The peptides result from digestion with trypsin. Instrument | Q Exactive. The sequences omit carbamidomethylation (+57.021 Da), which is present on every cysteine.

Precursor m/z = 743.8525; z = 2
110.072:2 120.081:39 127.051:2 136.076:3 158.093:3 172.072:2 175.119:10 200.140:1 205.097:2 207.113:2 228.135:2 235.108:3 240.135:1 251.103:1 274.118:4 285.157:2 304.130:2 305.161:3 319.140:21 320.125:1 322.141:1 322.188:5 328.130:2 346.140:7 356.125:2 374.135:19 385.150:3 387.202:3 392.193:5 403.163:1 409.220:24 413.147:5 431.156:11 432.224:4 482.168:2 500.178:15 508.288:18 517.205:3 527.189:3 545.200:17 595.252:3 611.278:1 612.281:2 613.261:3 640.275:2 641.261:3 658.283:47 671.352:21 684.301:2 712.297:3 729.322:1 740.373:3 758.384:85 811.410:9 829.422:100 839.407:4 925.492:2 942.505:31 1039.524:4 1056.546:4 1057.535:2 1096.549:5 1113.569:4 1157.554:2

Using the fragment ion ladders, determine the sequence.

Taking the precursor at m/z 743.8525 with its charge of 2+, we get a neutral mass of 1485.690 Da.

The y ions, taken from the C-terminus, build up from water plus a proton (19.018):
y1 175.119: +156.101 = R
y2 322.188: +147.069 = F
y3 409.220: +87.032 = S
y4 508.288: +99.068 = V
y5 671.352: +163.064 = Y
y6 758.384: +87.032 = S
y7 829.422: +71.038 = A
y8 942.505: +113.083 = L/I
y9 1056.546: +114.041 = N
y10 1113.569: +57.023 = G
Remainder from the last y ion to MH+: 373.13 = a stretch that the mass alone does not identify

b series, read from the N-terminus, beginning at a proton (1.007):
b? 374.135: +373.128 = a stretch that the mass alone does not identify
b? 431.156: +57.021 = G
b? 545.200: +114.044 = N
b? 658.283: +113.083 = L/I
b? 729.322: +71.039 = A

These steps get as far as <gap 373.128>GNLASYVSFR, leaving the gaps open. Any L could be I.

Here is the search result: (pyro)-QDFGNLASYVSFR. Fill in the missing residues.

373.128: (pyro)-QDF, 373.127 by calculation
Whole peptide: calculated 1485.689 Da, measured 1485.690.

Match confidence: secure, 99%
Peaks accounted for: 120.08 (Imm-F); 136.08 (Imm-Y); 158.09 (y_1-NH3); 172.07 (GN internal); 175.12 (y_1); 200.14 (NL-CO internal); 205.10 (FG internal); 207.11 (SF-CO internal); 228.14 (NL internal); 235.11 (SF internal); 251.10 (SY internal); 285.16 (GNL internal); 304.13 (ASY-H2O internal); 305.16 (y_2-NH3); 319.14 (FGN internal); 320.13 (DFG internal); 322.14 (ASY internal); 322.19 (y_2); 346.14 (a_3); 356.13 (b_3-H2O); 374.14 (b_3); 392.19 (y_3-NH3); 403.16 (a_4); 409.22 (y_3); 413.15 (b_4-H2O); 431.16 (b_4); 432.22 (FGNL internal); 508.29 (y_4); 517.21 (a_5); 527.19 (b_5-H2O); 545.20 (b_5); 640.28 (b_6-H2O); 641.26 (b_6-NH3); 658.28 (b_6); 671.35 (y_5); 712.30 (b_7-NH3); 729.32 (b_7); 740.37 (y_6-H2O); 758.38 (y_6); 811.41 (y_7-H2O); 829.42 (y_7); 942.51 (y_8); 1039.52 (y_9-NH3); 1056.55 (y_9); 1096.55 (y_10-NH3); 1113.57 (y_10)